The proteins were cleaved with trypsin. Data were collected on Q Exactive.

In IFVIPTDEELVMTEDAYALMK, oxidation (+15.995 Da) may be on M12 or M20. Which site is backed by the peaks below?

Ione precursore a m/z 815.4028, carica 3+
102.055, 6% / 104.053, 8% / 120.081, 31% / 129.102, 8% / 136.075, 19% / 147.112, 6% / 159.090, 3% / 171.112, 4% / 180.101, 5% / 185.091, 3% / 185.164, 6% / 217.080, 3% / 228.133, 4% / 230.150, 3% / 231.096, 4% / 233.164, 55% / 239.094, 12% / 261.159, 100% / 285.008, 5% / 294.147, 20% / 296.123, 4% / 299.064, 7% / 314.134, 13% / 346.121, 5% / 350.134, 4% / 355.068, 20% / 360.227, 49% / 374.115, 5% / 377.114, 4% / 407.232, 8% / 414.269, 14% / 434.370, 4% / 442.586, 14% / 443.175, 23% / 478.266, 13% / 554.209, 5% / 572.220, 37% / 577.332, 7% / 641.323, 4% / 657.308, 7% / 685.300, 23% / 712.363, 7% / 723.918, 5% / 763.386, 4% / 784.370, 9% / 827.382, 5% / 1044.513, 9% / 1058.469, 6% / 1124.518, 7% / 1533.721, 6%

The observation of y2 at 294.147, y3 at 407.232 and y4 at 478.266 is consistent with M20 and inconsistent with M12. Result: site M20, IFVIPTDEELVMTEDAYALM[Oxidation]K.

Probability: 99%
Fragment assignments: 102.055 [immonium E]; 104.053 [immonium M]; 120.081 [immonium F]; 129.102 [y1-H2O]; 136.075 [immonium Y]; 147.112 [y1]; 217.080 [internal-TD]; 230.150 [y2-CH4SO]; 231.096 [internal-TE]; 233.164 [a2]; 261.159 [b2]; 294.147 [y2]; 296.123 [internal-PTD-H2O]; 314.134 [internal-PTD]; 346.121 [internal-TDE]; 350.134 [internal-DAY]; 360.227 [b3]; 374.115 [internal-DEE]; 407.232 [y3]; 414.269 [y4-CH4SO]; 443.175 [internal-PTDE]; 478.266 [y4]; 572.220 [internal-PTDEE]; 577.332 [y5-CH4SO]; 641.323 [y5]; 685.300 [internal-PTDEEL]; 712.363 [y6]; 827.382 [y7]; 1044.513 [b9]; 1124.518 [y10-CH4SO]